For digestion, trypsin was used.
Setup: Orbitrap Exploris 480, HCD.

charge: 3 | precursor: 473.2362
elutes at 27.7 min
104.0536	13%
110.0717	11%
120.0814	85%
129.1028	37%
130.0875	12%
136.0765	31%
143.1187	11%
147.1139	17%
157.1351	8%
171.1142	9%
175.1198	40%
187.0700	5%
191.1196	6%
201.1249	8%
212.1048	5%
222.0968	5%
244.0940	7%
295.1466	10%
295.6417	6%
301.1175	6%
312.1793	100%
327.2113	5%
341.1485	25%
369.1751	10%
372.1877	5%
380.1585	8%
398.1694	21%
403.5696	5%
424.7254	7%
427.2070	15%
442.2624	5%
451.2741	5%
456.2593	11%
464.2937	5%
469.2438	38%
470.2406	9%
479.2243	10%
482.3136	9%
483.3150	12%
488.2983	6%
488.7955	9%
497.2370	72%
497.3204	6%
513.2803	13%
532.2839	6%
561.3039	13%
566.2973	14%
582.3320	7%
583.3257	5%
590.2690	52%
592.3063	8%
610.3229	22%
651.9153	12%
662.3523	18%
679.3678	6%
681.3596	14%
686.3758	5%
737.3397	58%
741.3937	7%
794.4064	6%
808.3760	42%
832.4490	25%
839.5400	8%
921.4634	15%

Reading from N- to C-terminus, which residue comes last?
Arginine (R).

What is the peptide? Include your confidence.
1) PGGEGVLAFYDHR - 0.99

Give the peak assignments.
y1 = 175.1198; y2 = 312.1793; y3 = 427.2070; y4 = 590.2690; y4^2 = 295.6417; y5 = 737.3397; y5^2 = 369.1751; y6 = 808.3760; y7 = 921.4634; b3 = 212.1048; b4 = 341.1485; b5 = 398.1694; b6 = 497.2370; b7 = 610.3229; b8 = 681.3596; b5-18 = 380.1585; b6-18 = 479.2243; b7-18 = 592.3063; a6 = 469.2438; a7 = 582.3320; int. GGE = 244.0940; int. GGEG = 301.1175; Imm-H = 110.0717; Imm-F = 120.0814; Imm-Y = 136.0765

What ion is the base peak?
Identity of m/z 312.1793: y2 - the last 2 residues (HR), charge 1+.

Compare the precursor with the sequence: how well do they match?
Computed m/z 473.2335, giving +5.7 ppm error.

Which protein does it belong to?
4-amino-4-deoxychorismate lyase (C3Y92_13555, A0A4P6HLW6, Solidesulfovibrio carbinolicus), residues 20 to 32.